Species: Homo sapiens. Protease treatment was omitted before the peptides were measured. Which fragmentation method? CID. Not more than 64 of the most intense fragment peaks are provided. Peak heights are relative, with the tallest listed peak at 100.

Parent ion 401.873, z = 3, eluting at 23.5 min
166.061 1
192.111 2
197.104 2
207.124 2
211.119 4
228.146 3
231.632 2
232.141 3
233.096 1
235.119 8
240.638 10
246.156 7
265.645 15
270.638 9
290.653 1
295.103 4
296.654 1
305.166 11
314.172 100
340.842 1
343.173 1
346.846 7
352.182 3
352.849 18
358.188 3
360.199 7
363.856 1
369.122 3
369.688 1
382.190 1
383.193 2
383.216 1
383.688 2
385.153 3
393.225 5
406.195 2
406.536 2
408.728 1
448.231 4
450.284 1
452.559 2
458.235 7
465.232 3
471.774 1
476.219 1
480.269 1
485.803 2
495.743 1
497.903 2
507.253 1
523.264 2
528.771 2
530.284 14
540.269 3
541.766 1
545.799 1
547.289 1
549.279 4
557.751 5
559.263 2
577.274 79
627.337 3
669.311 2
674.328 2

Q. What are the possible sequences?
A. GRFSEPHARF
Certainty: high

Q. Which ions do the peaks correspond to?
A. 197.104 is b2-NH3 | 207.124 is internal-PH-CO | 228.146 is internal-AR | 235.119 is internal-PH | 265.645 is y4²⁺ | 314.172 is y5²⁺ | 369.688 is y6-H2O²⁺ | 393.225 is y3 | 406.195 is b7²⁺ | 448.231 is b4 | 495.743 is y8²⁺ | 530.284 is y4 | 549.279 is a5 | 559.263 is b5-H2O | 577.274 is b5 | 627.337 is y5 | 674.328 is b6

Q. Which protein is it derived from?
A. cAMP-dependent protein kinase catalytic subunit alpha (PRKACA, P17612), residues 137 to 146 (shared; other genes: 1).